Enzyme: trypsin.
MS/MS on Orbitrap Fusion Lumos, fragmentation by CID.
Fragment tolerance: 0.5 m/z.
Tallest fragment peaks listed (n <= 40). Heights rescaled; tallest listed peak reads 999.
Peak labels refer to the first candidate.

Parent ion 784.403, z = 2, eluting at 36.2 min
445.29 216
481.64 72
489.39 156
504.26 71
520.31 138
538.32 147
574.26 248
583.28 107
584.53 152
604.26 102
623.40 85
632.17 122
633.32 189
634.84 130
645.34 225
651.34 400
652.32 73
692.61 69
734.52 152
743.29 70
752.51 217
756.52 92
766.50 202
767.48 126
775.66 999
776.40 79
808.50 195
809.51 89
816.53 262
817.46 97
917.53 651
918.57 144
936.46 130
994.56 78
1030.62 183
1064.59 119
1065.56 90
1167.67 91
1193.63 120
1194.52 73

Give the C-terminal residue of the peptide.
It is lysine (K).

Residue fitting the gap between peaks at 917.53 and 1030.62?
The gap equals 113.09 and corresponds to leucine or isoleucine (L/I), which has a residue mass of 113.08.

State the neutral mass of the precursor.
It comes to 1566.791 Da, via (m/z − 1.00728) × 2.

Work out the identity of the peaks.
y5 at 489.39, y6 at 604.26, y8 at 816.53, y9 at 917.53, y10 at 1030.62, y11 at 1167.67, y11^2 at 584.53, y12^2 at 634.84, b5 at 538.32, b6 at 651.34, b7 at 752.51, b5-H2O at 520.31, b6-H2O at 633.32, b7-H2O at 734.52, a6 at 623.40, precursor-H2O^2 at 775.66, b6 M+1 at 652.32, y8 M+1 at 817.46, y9 M+1 at 918.57

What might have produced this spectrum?
EGITHITPDDIASAK
Posterior probability: 99%
Alternative assignments: none found

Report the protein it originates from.
Homoserine dehydrogenase (H641_02033, U1GME5), residues 246 to 260; the same sequence is also encoded elsewhere (other genes: 2).

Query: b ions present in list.
b5, b6 and b7.

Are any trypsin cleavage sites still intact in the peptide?
None present.

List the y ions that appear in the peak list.
y5, y6, y8, y9, y10, y11 and y12.